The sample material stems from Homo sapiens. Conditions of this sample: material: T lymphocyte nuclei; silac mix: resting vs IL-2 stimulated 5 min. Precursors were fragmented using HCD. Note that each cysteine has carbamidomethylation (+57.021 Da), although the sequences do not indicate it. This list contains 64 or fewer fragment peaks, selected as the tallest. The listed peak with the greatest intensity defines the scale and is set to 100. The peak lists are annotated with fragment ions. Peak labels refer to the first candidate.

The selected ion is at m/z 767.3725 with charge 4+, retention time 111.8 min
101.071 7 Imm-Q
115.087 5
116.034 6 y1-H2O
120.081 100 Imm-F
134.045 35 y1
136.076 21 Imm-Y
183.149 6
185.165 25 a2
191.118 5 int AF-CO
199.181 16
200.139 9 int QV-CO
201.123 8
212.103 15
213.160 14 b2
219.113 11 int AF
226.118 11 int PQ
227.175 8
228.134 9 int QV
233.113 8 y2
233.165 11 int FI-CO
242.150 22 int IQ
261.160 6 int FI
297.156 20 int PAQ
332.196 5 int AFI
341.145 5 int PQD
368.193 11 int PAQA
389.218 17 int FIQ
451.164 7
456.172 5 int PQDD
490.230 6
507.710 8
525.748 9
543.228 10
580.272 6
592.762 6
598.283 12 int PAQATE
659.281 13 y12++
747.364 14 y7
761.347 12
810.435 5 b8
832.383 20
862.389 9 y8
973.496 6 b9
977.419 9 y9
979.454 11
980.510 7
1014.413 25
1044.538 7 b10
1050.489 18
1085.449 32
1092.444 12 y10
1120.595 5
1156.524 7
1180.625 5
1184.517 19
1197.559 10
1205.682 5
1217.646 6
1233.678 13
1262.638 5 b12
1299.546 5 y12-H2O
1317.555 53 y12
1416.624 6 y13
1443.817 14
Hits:
1. VLPAQATEYAFAFIQVPQDDDARTDAVD | highly likely, 90%
Calculated mass: 3065.4618 Da | Explained intensity: 62% | Source protein: Staphylococcal nuclease domain-containing protein 1 (SND1, Q7KZF4) | Protein positions: 788-815 | Order taken from the database: V1-L2, P3-E8, F11-A12, F13-Q15, P17-Q18, A22-A26